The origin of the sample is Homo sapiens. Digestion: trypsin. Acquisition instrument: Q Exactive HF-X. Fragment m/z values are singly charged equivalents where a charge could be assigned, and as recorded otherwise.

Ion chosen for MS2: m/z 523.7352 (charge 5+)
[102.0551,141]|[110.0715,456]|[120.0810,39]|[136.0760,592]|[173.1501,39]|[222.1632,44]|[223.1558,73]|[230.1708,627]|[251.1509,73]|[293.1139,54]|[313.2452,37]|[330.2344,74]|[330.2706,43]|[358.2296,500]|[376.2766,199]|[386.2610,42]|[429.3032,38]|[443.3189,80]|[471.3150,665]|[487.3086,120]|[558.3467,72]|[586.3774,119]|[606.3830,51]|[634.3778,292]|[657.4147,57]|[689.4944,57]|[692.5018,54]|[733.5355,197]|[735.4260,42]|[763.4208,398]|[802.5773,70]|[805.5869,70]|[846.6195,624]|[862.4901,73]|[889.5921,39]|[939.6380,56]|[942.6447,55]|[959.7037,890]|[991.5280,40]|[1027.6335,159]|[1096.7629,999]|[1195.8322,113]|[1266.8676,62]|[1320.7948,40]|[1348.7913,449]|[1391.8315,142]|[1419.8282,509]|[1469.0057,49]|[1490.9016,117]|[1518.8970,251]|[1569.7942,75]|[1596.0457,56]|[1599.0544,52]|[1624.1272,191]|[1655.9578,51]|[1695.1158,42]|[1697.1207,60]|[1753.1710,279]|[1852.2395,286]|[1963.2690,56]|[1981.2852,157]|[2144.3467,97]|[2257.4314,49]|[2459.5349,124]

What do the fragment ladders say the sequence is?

With a charge of 5+, the precursor at m/z 523.7352 amounts to 2613.640 Da as a neutral molecule.

The y-ion series, read from the C-terminus, with a start of 19.018 (water plus a proton):
y1 376.2766: +357.2588 = K(+229.16)
y2 733.5355: +357.2589 = K(+229.16)
y3 846.6195: +113.0840 = L/I
y4 959.7037: +113.0842 = L/I
y5 1096.7629: +137.0592 = H
y6 1195.8322: +99.0693 = V
y7 1266.8676: +71.0354 = A
y8 1624.1272: +357.2596 = K(+229.16)
y9 1753.1710: +129.0438 = E
y10 1852.2395: +99.0685 = V
y11 1981.2852: +129.0457 = E
y12 2144.3467: +163.0615 = Y
y13 2257.4314: +113.0847 = L/I
How far from the last y ion to MH+? 357.22 = Q with the terminal +229.16

b ladder as read from the N-terminus, with a proton (1.007) as the base:
b1 358.2296: +357.2223 = Q with the terminal +229.16
b2 471.3150: +113.0854 = L/I
b3 634.3778: +163.0628 = Y
b4 763.4208: +129.0430 = E
b5 862.4901: +99.0693 = V
b6 991.5280: +129.0379 = E
b7 1348.7913: +357.2633 = K(+229.16)
b8 1419.8282: +71.0369 = A
b9 1518.8970: +99.0688 = V
b10 1655.9578: +137.0608 = H

The peptide assignment is [+229.1629]-QIYEVEK[+229.1629]AVHLLK[+229.1629]K[+229.1629], for which the calculated mass is 2613.639 Da. These steps cannot tell L from I.

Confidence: 99%
Annotation:
376.2766,y1+
733.5355,y2+
846.6195,y3+
959.7037,y4+
1096.7629,y5+
1195.8322,y6+
1266.8676,y7+
1624.1272,y8+
1753.1710,y9+
1852.2395,y10+
1981.2852,y11+
2144.3467,y12+
2257.4314,y13+
358.2296,b1+
471.3150,b2+
634.3778,b3+
763.4208,b4+
862.4901,b5+
991.5280,b6+
1348.7913,b7+
1419.8282,b8+
1518.8970,b9+
1655.9578,b10+
1963.2690,y11-H2O+
330.2344,a1+
443.3189,a2+
606.3830,a3+
735.4260,a4+
1320.7948,a7+
1391.8315,a8+
1490.9016,a9+
223.1558,HL-CO internal
251.1509,HL internal
293.1139,YE internal
429.3032,K[+229.1629]A internal
487.3086,EK[+229.1629] internal
558.3467,EK[+229.1629]A internal
586.3774,VEK[+229.1629] internal
657.4147,VEK[+229.1629]A internal
102.0551,E immonium
110.0715,H immonium
136.0760,Y immonium
230.1708,cleaved tag